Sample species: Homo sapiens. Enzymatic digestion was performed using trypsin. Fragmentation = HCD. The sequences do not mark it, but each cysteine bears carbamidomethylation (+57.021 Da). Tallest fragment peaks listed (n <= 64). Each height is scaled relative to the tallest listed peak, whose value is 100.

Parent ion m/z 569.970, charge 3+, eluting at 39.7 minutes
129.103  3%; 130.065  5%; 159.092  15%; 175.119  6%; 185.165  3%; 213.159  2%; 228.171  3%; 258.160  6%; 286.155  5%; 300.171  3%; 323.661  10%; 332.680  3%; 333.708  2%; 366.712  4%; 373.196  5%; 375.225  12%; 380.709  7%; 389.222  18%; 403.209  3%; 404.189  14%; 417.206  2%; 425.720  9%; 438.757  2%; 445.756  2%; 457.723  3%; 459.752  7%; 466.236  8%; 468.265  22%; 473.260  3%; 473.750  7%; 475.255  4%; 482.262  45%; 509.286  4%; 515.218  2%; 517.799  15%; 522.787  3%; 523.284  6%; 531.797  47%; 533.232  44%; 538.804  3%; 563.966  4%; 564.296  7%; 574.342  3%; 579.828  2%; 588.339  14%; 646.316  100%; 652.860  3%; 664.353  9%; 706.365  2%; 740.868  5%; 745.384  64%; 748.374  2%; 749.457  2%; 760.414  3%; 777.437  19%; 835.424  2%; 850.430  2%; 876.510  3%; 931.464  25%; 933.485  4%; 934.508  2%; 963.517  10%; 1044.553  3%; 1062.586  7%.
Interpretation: VKHNGQIWVLENDR - 99%
PTMs: none
Formula: C75H118N24O22
Calculated mass: 1706.8853 Da
From protein: Protein kinase C-binding protein NELL2 (NELL2, Q99435)
Position in protein: 646-659
Species: Homo sapiens
Measured neutral mass: 1706.888 Da
Residues whose order the peaks leave open: V1-K2, H3-Q6, N12-D13
Ion assignments:
mz,ion
175.119,y1
404.189,y3
533.232,y4
646.316,y5
323.661,y5++
745.384,y6
373.196,y6++
931.464,y7
466.236,y7++
1044.553,y8
740.868,y12++
228.171,b2
664.353,b6
332.680,b6++
777.437,b7
389.222,b7++
963.517,b8
482.262,b8++
1062.586,b9
531.797,b9++
588.339,b10++
652.860,b11++
515.218,y4-H2O
457.723,y7-NH3++
760.414,b7-NH3
380.709,b7-NH3++
473.260,b8-H2O++
473.750,b8-NH3++
523.284,b9-NH3++
579.828,b10-NH3++
563.966,prec-H2O+++
564.296,prec-NH3+++
185.165,internal VL-CO
213.159,internal VL
258.160,internal WV-CO
286.155,internal WV
300.171,internal IW
159.092,imm(W)